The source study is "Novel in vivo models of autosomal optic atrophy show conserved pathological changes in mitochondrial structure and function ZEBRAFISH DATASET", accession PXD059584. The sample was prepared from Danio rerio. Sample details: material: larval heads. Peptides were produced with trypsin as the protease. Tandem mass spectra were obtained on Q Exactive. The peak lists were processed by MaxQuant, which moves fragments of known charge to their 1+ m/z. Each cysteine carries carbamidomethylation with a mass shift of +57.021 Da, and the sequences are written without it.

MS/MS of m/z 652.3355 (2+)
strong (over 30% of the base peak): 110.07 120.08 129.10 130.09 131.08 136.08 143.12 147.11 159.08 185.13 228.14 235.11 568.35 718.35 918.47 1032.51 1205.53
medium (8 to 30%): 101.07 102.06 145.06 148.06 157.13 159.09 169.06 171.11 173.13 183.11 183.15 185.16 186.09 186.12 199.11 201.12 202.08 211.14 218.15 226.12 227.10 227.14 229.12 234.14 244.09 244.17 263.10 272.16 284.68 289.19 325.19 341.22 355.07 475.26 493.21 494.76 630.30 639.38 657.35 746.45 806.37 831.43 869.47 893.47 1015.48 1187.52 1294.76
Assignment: SAINSINEWAAK (confidence 0.99)
Mods: none | Molecular formula: C57H90N16O19 | Calculated mass: 1302.6568 Da | Cleavages seen: 9 of 11 | Protein: Serpin H1b isoform X1 (serpinh1b, A0AC58HA26) | Residues whose order the peaks leave open: S1-A2, N7-E8
What each peak is: 147.11 -> y1 +K | 218.15 -> y2 +A | 289.19 -> y3 +A | 475.26 -> y4 +W | 718.35 -> y6 +NE | 831.43 -> y7 +I | 918.47 -> y8 +S | 1032.51 -> y9 +N | 159.08 -> b2 +SA | 272.16 -> b3 +I | 1015.48 -> b9 | 129.10 -> y1-H2O | 130.09 -> y1-NH3 | 201.12 -> y2-NH3 | 131.08 -> a2 | 244.17 -> a3 | 102.06 -> immonium E | 159.09 -> immonium W